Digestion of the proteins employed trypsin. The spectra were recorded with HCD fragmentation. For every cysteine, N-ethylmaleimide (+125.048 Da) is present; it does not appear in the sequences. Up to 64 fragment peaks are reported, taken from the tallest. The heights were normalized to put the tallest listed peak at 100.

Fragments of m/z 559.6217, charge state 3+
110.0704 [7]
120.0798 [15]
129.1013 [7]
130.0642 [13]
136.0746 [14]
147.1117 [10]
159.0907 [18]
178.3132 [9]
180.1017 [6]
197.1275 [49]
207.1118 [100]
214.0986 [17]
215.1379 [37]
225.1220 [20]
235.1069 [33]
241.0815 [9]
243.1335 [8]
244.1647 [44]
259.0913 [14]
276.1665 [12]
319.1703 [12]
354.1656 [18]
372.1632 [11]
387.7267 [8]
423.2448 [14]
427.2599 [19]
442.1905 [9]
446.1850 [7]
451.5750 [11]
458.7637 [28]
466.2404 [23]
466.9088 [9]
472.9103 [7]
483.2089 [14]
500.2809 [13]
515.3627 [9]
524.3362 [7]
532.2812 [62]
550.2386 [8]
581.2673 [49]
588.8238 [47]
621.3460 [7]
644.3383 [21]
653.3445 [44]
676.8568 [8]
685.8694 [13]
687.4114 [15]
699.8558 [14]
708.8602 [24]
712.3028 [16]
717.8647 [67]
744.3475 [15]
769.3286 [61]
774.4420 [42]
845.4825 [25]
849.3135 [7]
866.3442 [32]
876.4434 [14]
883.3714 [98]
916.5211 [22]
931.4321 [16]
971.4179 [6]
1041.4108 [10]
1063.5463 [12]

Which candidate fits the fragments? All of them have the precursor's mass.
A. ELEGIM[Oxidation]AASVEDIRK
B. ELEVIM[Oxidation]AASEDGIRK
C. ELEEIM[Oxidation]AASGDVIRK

Answer: C, ELEEIM[Oxidation]AASGDVIRK.

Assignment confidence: 0.99
Ion assignments: 147.11 y1; 515.36 y4; 687.41 y6; 774.44 y7; 387.73 y7++; 845.48 y8; 423.24 y8++; 916.52 y9; 458.76 y9++; 1063.55 y10; 532.28 y10++; 588.82 y11++; 653.34 y12++; 717.86 y13++; 243.13 b2; 129.10 y1-H2O; 500.28 y10-CH4SO++; 621.35 y12-CH4SO++; 644.34 y12-H2O++; 685.87 y13-CH4SO++; 708.86 y13-H2O++; 225.12 b2-H2O; 354.17 b3-H2O; 483.21 b4-H2O; 215.14 a2